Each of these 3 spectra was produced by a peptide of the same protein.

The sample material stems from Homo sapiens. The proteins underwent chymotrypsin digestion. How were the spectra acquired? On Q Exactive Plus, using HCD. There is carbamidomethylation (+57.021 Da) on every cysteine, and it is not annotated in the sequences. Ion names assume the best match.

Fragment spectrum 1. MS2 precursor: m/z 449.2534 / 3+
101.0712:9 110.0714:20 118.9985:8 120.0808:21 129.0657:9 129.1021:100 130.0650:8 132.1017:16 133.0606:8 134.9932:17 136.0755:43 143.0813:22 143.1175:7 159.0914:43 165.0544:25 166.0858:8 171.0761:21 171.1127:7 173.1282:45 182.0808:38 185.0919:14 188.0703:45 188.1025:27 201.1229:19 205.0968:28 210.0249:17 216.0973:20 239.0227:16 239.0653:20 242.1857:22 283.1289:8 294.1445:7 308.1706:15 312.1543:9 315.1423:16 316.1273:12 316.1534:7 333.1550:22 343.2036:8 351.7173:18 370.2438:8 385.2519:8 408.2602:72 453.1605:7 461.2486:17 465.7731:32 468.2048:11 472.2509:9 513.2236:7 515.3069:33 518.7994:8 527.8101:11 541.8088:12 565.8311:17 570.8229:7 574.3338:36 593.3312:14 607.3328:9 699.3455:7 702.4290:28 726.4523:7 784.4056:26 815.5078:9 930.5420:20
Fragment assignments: 205.0968 -> y_1, 333.1550 -> y_2, 461.2486 -> y_3, 574.3338 -> y_4, 702.4290 -> y_5, 351.7173 -> y_5^2, 815.5078 -> y_6, 408.2602 -> y_6^2, 930.5420 -> y_7, 465.7731 -> y_7^2, 515.3069 -> y_8^2, 565.8311 -> y_9^2, 216.0973 -> b_2, 315.1423 -> y_2-18, 316.1273 -> y_2-17, 343.2036 -> y_5-17^2, 188.1025 -> a_2, 370.2438 -> int. LKQ, 101.0712 -> immonium Q, 159.0914 -> immonium W
Putative peptide: NTTVDIKLKQW, probability 99%

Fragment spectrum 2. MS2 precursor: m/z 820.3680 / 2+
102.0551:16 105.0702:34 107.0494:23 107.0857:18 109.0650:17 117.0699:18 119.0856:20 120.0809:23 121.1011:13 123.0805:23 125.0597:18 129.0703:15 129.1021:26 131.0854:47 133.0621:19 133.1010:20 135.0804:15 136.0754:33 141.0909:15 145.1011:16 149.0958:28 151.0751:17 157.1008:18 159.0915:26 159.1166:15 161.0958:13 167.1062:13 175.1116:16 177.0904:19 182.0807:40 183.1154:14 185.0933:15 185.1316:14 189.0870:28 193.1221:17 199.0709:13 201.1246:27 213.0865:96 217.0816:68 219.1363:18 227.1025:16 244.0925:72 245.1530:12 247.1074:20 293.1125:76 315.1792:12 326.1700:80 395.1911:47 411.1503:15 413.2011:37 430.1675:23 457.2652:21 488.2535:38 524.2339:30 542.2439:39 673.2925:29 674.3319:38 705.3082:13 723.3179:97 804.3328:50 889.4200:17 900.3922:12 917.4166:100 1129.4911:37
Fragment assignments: 182.0807 -> y_1, 723.3179 -> y_6, 244.0925 -> b_2, 430.1675 -> b_3, 673.2925 -> b_5, 804.3328 -> b_6, 917.4166 -> b_7, 1129.4911 -> b_9, 293.1125 -> y_2-18, 705.3082 -> y_6-18, 900.3922 -> b_7-17, 889.4200 -> a_7, 326.1700 -> int. IPD, 413.2011 -> int. PDLS, 488.2535 -> int. KDMI, 542.2439 -> int. PDLSE, 102.0551 -> immonium E, 136.0754 -> immonium Y, 159.0915 -> immonium W
Putative peptide: DQWKDMIPDLSEY, probability 99%

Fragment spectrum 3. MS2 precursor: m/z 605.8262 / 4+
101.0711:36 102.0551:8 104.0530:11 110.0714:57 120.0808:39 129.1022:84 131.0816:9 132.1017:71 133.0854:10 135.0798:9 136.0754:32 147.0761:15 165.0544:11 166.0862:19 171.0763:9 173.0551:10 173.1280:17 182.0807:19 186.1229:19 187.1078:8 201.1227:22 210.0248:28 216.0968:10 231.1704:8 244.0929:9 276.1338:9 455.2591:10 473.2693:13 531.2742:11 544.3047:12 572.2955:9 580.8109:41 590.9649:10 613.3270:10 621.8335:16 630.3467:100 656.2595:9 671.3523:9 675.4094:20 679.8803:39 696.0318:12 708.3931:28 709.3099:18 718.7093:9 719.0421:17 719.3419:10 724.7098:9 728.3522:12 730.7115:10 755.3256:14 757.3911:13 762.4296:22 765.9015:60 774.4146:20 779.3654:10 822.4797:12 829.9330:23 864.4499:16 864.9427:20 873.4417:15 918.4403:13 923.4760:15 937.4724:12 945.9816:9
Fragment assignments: 132.1017 -> y_1, 231.1704 -> y_2, 675.4094 -> y_7, 762.4296 -> y_8, 216.0968 -> b_2, 531.2742 -> b_9^2, 580.8109 -> b_10^2, 630.3467 -> b_11^2, 679.8803 -> b_12^2, 708.3931 -> b_13^2, 765.9015 -> b_14^2, 829.9330 -> b_15^2, 873.4417 -> b_16^2, 937.4724 -> b_18^2, 730.7115 -> b_21^3, 572.2955 -> b_10-17^2, 621.8335 -> b_11-17^2, 757.3911 -> b_14-17^2, 864.4499 -> b_16-18^2, 864.9427 -> b_16-17^2, 173.0551 -> int. GD, 186.1229 -> int. GK, 187.1078 -> int. SV, 244.0929 -> int. QD, 101.0711 -> immonium Q, 110.0714 -> immonium H
Putative peptide: NTQDHLPRVVVVGDQSAGKTSVL, probability 99%

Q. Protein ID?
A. Dynamin-like GTPase OPA1, mitochondrial (OPA1, O60313).

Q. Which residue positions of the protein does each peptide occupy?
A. DQWKDMIPDLSEY (120-132), NTQDHLPRVVVVGDQSAGKTSVL (283-305), NTTVDIKLKQW (650-660).

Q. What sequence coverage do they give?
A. Out of 960 residues, 47; that is 5%.